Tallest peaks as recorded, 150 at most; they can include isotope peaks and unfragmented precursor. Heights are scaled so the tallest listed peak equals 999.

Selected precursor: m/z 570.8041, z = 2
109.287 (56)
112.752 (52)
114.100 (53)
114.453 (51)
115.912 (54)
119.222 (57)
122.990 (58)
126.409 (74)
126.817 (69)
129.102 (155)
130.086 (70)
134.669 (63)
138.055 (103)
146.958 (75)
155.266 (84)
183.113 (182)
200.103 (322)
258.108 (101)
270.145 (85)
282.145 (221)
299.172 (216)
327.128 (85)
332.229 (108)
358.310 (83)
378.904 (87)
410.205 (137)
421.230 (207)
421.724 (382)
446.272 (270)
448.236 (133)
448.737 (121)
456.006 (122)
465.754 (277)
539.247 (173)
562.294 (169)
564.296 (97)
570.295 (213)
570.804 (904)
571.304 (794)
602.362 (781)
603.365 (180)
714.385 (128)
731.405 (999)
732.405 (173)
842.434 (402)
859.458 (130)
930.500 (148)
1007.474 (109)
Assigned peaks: 332.229 (y3 +GKK), 446.272 (y4 +N), 602.362 (y6 +GV), 731.405 (y7 +E), 859.458 (y8 +Q), 930.500 (y9 +A), 465.754 (y9++), 282.145 (b3 +[-17.0265]-QVA), 410.205 (b4 +Q), 539.247 (b5 +E), 129.102 (y1-H2O), 130.086 (y1-NH3), 842.434 (y8-NH3), 421.230 (y8-H2O++), 421.724 (y8-NH3++), 183.113 (a2), 562.294 (precursor-NH3++), 570.804 (precursor++), 200.103 (internal-AQ), 258.108 (internal-QE), 299.172 (internal-VAQ), 571.304 (precursor++ 13C), 603.365 (y6 13C), 732.405 (y7 13C)
Rank 1: [-17.0265]-QVAQEGVNGKK (very high, 99%)
Modified residues: cyclisation to pyroglutamate on the N-terminus
Formula: C48H81N15O17
Calculated mass: 1139.5935 Da
Mass error: +0.1 ppm
Intensity explained: 78%
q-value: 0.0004
From protein: Zinc metalloprotease ZmpB (zmpB, Q8DQN5)
Residues: 467-477
Residues the ladder does not order: Q1-V2, G6-V7, G9-K11

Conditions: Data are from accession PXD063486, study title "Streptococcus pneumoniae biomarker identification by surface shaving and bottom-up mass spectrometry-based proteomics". The sample comes from Streptococcus pneumoniae. The sample: strain: CCUG 17113; material: intact cells (surface-shaved peptides); medium: Columbia agar with 5% horse blood; time: 18 h (stationary phase); extract: trypsin surface shaving; method: Orbitrap Fusion Lumos, DDA. The protein sample was treated with trypsin for digestion.